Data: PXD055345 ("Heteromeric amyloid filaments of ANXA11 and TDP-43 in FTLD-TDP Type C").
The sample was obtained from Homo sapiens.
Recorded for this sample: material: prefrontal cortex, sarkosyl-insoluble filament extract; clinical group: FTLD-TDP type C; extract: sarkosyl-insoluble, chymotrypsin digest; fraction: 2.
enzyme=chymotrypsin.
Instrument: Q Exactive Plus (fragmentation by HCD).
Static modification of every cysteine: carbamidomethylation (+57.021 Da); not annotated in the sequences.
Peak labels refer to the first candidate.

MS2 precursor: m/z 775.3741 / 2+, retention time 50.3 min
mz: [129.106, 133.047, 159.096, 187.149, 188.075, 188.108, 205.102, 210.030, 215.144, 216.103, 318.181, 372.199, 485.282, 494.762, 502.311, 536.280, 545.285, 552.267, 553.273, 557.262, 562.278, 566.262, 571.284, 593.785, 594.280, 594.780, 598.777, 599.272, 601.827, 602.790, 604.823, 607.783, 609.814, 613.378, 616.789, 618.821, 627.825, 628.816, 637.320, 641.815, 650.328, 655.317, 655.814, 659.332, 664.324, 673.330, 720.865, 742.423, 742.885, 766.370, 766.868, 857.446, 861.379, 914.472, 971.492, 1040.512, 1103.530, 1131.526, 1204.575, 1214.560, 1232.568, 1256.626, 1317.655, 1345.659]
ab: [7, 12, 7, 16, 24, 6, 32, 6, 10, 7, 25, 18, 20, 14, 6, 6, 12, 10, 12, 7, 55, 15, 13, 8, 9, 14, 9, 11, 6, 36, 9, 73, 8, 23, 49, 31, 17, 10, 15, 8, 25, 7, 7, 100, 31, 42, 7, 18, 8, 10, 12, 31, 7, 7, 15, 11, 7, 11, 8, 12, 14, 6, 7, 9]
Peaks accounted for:
y2+ +IW 318.181
b3+ +NTR 372.199
b4+ +L 485.282
b5+ +K 613.378
b6+ +E 742.423
b7+ +D 857.446
b8+ +G 914.472
b9+ +G 971.492
b10+ +C 1131.526
b10++ 566.262
b11+ +T 1232.568
b11++ 616.789
b12+ +I 1345.659
b12++ 673.330
b10-H2O++ 557.262
b11-H2O+ 1214.560
b11-H2O++ 607.783
b12-H2O++ 664.324
a10+ 1103.530
a11+ 1204.575
a12+ 1317.655
precursor-H2O++ 766.370
precursor-NH3++ 766.868
Peptide call: NTRLKEDGGCTIW (99%)
PTMs: only the fixed ones | Formula: C65H104N20O22S | Monoisotopic mass: 1548.7355 Da | Explained intensity: 43% | Backbone bonds with an ion: 10 of 12 | Taxon: Homo sapiens | Measured neutral mass: 1548.734 Da | Order not fixed by the main ion series: N1-R3